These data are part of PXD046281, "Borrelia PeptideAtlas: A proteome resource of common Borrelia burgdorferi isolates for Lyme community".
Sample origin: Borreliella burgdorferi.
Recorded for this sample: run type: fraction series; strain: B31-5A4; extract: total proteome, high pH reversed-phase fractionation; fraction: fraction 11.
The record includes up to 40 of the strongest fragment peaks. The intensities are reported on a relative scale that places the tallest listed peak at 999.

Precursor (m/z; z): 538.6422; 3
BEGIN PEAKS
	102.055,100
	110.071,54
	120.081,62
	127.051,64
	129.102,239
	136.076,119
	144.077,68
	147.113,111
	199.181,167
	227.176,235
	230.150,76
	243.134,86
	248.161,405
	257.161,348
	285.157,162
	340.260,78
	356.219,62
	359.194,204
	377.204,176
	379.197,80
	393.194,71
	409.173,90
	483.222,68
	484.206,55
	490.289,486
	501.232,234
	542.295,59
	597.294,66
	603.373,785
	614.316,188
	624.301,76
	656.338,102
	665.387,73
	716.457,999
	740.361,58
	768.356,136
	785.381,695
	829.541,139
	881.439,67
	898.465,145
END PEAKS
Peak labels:
- y(1), 147.113
- y(4), 490.289
- y(5), 603.373
- y(11)^2+, 665.387
- b(4), 542.295
- b(5), 656.338
- y(1)-H2O, 129.102
- imm(E), 102.055
Proposed peptide: [Acetyl]-EIKENINKLTLEK (98%)
Chemical formula: C71H124N18O24; Monoisotopic mass: 1612.9036 Da